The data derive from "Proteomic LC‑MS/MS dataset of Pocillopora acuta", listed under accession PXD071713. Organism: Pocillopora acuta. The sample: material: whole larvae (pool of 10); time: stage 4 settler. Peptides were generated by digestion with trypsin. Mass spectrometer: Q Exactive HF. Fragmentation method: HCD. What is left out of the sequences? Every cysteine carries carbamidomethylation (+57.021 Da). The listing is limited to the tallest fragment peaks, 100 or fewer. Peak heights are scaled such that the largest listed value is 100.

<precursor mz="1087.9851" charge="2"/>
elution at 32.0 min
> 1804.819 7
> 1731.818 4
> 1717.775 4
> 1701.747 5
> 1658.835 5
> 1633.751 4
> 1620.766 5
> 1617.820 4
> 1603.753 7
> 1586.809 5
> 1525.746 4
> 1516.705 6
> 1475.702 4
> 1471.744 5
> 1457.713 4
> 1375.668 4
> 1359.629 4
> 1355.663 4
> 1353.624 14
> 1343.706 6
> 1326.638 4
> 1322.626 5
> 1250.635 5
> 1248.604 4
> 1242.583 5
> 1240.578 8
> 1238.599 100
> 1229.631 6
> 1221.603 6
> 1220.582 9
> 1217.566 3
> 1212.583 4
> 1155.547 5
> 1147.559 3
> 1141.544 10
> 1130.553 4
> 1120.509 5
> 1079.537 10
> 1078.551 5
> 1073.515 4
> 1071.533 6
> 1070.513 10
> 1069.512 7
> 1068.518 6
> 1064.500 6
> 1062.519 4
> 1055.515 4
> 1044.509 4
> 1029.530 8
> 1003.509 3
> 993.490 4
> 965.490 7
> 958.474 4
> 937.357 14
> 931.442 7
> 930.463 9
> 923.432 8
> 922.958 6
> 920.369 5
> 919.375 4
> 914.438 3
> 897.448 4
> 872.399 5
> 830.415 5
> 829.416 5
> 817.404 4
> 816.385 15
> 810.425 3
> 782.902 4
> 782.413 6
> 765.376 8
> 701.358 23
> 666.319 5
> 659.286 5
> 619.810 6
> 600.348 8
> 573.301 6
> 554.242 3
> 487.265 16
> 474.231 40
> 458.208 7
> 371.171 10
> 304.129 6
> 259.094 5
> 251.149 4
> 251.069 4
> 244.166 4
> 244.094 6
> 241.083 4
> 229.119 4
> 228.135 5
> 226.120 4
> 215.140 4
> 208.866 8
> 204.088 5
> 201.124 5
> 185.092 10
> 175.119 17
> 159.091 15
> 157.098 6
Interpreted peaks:
1238.599 → y12
474.231 → y4
701.358 → y7
175.119 → y1
159.091 → imm. W
816.385 → y8
937.357 → b8
1353.624 → y13
1141.544 → y11
371.171 → b3
185.092 → b2
1220.582 → y12-18
1603.753 → y15
458.208 → b4
1804.819 → y17
619.810 → y12(2+)
1516.705 → y14
244.094 → internal DGA
157.098 → a2
573.301 → y5
228.135 → internal GAV
201.124 → internal LD-28
659.286 → b6
1701.747 → b16
1044.509 → y10
1717.775 → y16
919.375 → b8-18
229.119 → internal LD
554.242 → b5-18
First choice: SPWSNSYDPPLDDGAVPSDR - 0.99
Modified residues: none
Formula: C94H135N25O35
Monoisotopic mass: 2173.9552 Da
Observed mass: 2173.956 Da